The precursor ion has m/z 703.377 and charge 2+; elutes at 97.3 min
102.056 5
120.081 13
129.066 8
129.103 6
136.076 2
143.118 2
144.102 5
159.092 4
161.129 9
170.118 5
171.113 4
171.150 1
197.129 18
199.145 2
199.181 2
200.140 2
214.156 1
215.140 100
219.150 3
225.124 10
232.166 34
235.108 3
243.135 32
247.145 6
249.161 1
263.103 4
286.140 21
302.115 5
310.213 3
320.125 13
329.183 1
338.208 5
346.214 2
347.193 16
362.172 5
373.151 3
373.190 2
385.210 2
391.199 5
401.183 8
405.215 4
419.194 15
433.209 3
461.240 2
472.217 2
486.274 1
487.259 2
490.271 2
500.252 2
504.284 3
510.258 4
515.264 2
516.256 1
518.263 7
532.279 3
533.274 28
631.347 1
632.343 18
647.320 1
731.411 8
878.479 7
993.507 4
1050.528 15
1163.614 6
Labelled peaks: -
Best candidate: no confident match

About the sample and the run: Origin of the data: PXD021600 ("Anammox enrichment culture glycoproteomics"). Species listed for the study: Candidatus Kuenenia stuttgartensis and Candidatus Brocadia sapporoensis. Experimental condition: material: enrichment culture biomass. Digested with trypsin. How were the spectra acquired? On Q Exactive, using HCD.